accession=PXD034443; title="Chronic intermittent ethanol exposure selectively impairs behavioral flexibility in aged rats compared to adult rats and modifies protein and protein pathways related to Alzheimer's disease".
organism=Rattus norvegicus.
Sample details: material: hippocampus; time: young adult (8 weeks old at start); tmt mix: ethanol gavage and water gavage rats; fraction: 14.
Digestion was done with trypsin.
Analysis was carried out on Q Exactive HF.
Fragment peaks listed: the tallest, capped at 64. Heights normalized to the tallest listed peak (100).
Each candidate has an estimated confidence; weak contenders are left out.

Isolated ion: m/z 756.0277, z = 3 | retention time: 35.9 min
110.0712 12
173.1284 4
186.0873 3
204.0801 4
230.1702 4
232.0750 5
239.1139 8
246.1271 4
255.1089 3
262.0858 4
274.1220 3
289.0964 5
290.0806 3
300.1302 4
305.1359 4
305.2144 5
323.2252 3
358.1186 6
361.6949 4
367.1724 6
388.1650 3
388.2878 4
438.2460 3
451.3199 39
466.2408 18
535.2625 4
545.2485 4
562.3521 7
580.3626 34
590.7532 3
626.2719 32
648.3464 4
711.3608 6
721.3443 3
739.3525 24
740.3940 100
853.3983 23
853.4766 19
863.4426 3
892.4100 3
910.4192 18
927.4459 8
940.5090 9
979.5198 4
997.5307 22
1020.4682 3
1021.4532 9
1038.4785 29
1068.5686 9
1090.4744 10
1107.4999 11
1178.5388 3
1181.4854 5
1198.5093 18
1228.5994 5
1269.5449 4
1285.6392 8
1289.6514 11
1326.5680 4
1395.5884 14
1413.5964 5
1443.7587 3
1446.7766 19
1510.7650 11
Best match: HTQVC[Carbamidomethyl]INGQC[Carbamidomethyl]AGSIC[Carbamidomethyl]EK[TMTpro], probability 99%
Modifications: carbamidomethylation on C5, carbamidomethylation on C10, carbamidomethylation on C15 and a TMTpro tag on K17 | Error: -0.5 ppm | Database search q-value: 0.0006 | From protein: Disintegrin and metalloproteinase domain-containing protein 10 (Adam10, Q10743) | Protein positions: 559-575 | Observed mass: 2265.061 Da
Annotation: 110.0712 = H immonium, 186.0873 = internal GQ, 204.0801 = internal C[Carbamidomethyl]A-CO, 232.0750 = internal C[Carbamidomethyl]A, 239.1139 = b2, 246.1271 = internal C[Carbamidomethyl]I-CO, 262.0858 = internal C[Carbamidomethyl]E-CO, 274.1220 = internal C[Carbamidomethyl]I, 289.0964 = internal QC[Carbamidomethyl], 290.0806 = internal C[Carbamidomethyl]E, 300.1302 = internal NGQ, 305.2144 = tag ion, 361.6949 = y3-H2O++, 367.1724 = b3, 388.1650 = internal QVC[Carbamidomethyl], 438.2460 = a4, 451.3199 = y1, 466.2408 = b4, 562.3521 = y2-H2O, 580.3626 = y2, 590.7532 = b10-H2O++, 626.2719 = b5, 711.3608 = a6, 721.3443 = b6-H2O, 739.3525 = b6, 740.3940 = y3, 853.3983 = b7, 853.4766 = y4, 892.4100 = b8-H2O, 910.4192 = b8, 940.5090 = y5, 979.5198 = y6-H2O, 997.5307 = y6, 1020.4682 = b9-H2O, 1021.4532 = b9-NH3, 1038.4785 = b9, 1068.5686 = y7, 1181.4854 = b10-NH3, 1198.5093 = b10, 1228.5994 = y8, 1269.5449 = b11, 1326.5680 = b12, 1395.5884 = b13-H2O, 1413.5964 = b13